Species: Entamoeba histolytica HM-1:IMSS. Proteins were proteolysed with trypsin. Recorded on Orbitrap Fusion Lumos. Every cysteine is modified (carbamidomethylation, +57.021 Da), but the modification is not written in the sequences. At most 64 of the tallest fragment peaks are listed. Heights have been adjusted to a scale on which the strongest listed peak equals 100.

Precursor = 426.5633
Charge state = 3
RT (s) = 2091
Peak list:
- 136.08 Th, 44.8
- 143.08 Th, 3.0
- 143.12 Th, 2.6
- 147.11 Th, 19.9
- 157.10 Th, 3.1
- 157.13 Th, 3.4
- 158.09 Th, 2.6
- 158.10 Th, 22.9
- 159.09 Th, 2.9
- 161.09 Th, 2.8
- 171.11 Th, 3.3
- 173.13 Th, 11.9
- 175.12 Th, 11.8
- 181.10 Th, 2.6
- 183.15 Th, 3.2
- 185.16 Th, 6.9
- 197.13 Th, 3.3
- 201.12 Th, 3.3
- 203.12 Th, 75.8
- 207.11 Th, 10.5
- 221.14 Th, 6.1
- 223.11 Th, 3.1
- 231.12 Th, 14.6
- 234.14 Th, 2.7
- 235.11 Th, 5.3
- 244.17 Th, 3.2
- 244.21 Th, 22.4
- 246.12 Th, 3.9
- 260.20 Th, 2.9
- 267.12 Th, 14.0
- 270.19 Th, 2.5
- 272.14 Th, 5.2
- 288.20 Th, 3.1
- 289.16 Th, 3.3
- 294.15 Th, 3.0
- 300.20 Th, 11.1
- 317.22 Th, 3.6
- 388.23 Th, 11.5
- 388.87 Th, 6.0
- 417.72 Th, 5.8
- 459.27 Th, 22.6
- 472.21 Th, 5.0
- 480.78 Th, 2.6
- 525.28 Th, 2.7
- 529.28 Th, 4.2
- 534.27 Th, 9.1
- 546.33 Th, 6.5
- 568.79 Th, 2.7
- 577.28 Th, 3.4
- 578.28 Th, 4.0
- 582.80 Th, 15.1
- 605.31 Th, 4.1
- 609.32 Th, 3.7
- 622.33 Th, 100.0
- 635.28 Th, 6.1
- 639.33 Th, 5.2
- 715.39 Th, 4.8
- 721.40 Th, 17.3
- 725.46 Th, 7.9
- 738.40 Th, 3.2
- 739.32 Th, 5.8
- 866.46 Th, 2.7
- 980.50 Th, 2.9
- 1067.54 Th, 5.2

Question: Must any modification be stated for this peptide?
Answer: Nope.

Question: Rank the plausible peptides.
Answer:
#1 LPSNEKYEGLK	near certain

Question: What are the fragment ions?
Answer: immonium Y 136.08, y1 147.11, y10(2+) 582.80, y9(2+) 534.27, y10(3+) 388.87, y9 1067.54, y5 609.32, y3 317.22, a2 183.15, y2 260.20, y8 980.50, y7 866.46
Probable second peptide in the scan: MVYAVNR, 2+, precursor 426.72. Ions: y1 175.12, b2 231.12, y2 289.16, y3 388.23, y4 459.27, y5 622.33, y6 721.40